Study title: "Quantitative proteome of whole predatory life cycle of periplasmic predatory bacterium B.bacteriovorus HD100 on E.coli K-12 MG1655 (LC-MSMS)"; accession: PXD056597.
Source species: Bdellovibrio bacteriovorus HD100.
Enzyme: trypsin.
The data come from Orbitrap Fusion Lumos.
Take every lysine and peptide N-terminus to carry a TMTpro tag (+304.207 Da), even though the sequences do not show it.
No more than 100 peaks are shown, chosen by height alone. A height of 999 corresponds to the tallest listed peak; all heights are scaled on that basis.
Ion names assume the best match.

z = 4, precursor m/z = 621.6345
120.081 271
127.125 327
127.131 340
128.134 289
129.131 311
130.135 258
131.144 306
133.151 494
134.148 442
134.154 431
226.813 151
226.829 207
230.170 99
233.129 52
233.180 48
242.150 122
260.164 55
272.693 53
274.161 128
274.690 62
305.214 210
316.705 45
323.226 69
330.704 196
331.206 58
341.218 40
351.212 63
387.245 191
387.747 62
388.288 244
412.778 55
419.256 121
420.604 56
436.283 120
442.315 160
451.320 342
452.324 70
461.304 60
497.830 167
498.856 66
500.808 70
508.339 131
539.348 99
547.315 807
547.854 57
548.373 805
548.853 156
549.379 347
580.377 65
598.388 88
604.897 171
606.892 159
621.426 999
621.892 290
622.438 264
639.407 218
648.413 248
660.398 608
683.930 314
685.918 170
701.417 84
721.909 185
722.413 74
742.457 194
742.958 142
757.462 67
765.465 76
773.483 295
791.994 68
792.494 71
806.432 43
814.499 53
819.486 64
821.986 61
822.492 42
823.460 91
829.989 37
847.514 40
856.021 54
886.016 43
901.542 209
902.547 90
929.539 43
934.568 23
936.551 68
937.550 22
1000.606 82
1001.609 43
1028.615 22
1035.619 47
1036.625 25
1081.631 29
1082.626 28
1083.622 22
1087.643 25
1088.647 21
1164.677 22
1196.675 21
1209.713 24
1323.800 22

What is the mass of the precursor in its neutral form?
2482.509 Da, obtained as 4 × (m/z − 1.00728).

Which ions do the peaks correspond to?
547.315 [b2], 548.373 [y2], 660.398 [b3], 133.151 [reporter], 134.148 [reporter], 134.154 [reporter], 549.379 [y2 13C], 451.320 [y1], 127.131 [reporter], 127.125 [reporter], 129.131 [reporter], 131.144 [reporter], 773.483 [b4], 128.134 [reporter], 120.081 [immonium F], 130.135 [reporter], 305.214 [intact tag], 901.542 [b5], 742.457 [y7^2], 685.918 [y6^2], 742.958 [y7^2 13C], 242.150 [int. QI], 419.256 [b1], 539.348 [y4-H2O^2], 823.460 [int. QFKD], 902.547 [b5 13C], 1000.606 [b6], 792.494 [y8^2 13C], 452.324 [y1 13C], 791.994 [y8^2], 580.377 [int. FK], 274.690 [y2^2], 856.021 [y9^2], 1001.609 [b6 13C], 847.514 [y9-NH3^2], 341.218 [int. LQV]

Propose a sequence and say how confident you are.
#1 NQILQVLQFKDPK 0.99

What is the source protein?
Ppx protein (ppx, Q6MMU8), residues 191 to 203.